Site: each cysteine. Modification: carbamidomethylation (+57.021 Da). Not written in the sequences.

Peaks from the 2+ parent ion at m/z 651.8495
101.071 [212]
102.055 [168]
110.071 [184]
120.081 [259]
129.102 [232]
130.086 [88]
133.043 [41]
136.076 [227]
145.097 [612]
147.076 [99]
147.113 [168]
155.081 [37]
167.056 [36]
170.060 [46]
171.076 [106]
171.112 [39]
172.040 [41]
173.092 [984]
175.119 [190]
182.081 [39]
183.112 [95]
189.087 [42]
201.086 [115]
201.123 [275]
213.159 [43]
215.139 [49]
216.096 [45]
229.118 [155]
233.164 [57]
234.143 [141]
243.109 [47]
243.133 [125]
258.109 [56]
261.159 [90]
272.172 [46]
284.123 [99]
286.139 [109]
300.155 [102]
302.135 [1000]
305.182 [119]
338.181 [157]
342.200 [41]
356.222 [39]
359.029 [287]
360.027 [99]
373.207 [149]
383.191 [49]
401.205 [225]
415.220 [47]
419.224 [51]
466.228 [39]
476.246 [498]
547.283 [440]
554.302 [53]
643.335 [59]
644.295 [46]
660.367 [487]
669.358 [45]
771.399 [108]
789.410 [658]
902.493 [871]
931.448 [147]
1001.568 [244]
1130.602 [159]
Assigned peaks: y7 902.493, y6 789.410, y5 660.367, y4 547.283, b4 401.205, y1 175.119, Imm-E 102.055, a4 373.207, y6-H2O 771.399, GLE internal 300.155, b6 643.335, b4-H2O 383.191
Peptide call: TGLELEIEDKR
How sure: 0.98
Runners-up: none close
PTMs: none
Chemical formula: C55H95N15O21
Mass error: +1.3 ppm
Bond coverage: 5 of 10
Protein match: Anoctamin-5 (ANO5, Q75V66)
Residues: 111-121

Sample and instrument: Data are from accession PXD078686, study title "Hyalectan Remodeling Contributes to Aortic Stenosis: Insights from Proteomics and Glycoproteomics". Organism of origin: Homo sapiens. Digested with trypsin. MS2 spectra: HCD, acquired on Q Exactive HF.